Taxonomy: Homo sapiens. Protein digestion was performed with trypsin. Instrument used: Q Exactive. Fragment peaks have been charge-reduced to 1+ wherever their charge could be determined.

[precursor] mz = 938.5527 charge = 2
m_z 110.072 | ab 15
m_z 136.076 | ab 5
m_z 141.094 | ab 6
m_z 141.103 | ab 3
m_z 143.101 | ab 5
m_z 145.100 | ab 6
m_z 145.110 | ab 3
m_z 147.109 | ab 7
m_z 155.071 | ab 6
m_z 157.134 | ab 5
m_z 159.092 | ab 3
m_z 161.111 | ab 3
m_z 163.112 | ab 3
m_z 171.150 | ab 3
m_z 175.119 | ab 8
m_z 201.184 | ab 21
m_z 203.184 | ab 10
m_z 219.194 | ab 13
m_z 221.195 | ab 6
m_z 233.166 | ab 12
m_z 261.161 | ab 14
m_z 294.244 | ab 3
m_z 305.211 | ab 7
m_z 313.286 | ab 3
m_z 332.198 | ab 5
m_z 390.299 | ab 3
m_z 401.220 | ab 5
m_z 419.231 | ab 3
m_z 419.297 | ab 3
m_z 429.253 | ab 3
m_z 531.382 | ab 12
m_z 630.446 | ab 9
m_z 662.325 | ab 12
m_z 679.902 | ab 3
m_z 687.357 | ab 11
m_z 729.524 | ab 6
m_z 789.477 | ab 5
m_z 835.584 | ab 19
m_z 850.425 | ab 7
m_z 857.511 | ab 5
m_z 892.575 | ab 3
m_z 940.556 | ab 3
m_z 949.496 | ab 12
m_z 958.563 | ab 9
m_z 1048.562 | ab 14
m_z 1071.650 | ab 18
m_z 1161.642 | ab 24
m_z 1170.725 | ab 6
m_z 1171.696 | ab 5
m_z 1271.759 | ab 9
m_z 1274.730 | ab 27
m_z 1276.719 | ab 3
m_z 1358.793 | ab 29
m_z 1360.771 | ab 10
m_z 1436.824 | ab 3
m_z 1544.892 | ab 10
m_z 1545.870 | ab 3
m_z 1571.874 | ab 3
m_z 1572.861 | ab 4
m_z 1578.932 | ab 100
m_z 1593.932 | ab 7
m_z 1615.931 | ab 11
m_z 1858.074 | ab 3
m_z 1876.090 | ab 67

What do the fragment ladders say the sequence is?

Precursor m/z 938.5527 at 2+ works out to 1875.091 Da neutral mass.

Reading the y ions from the C-terminus, with water plus a proton (19.018) as the start:
y1 175.119: +156.101 = R
y 857.511: +682.392 = an unassigned stretch
y 958.563: +101.052 = T
y 1071.650: +113.087 = L/I
y 1170.725: +99.075 = V
y 1271.759: +101.034 = T
y 1358.793: +87.034 = S
y 1544.892: +186.099 = a gap consistent with W, or S + V
y 1615.931: +71.039 = A
Step from the last y ion to MH+: 260.17 = a gap consistent with F + L/I

Here is the b series, read from the N-terminus and starting from a proton (1.007):
b2 261.161: +260.154 = a gap consistent with F + L/I
b3 332.198: +71.037 = A
b4 419.231: +87.033 = S

The complement of y 1358.793 lies 99.08 from b 419.231: V

What the steps support is [gap 260.154]ASVSTVLT[gap 682.392]R; they leave the rest open. L is written for L/I.

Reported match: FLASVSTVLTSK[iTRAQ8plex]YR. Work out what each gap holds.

FL weighs 260.152, for the gap of 260.154.
SK[iTRAQ8plex]Y weighs 682.396, for the gap of 682.392.
Peptide mass: 1875.077 Da (calculated).

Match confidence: 90%
Fragment matches:
136.076,Imm-Y
175.119,y1
233.166,a2
261.161,b2
305.211,whole tag
332.198,b3
401.220,b4-H2O
419.231,b4
679.902,y9²⁺
857.511,y4
940.556,y5-H2O
958.563,y5
1071.650,y6
1170.725,y7
1271.759,y8
1358.793,y9
1544.892,y11
1615.931,y12
1876.090,precursor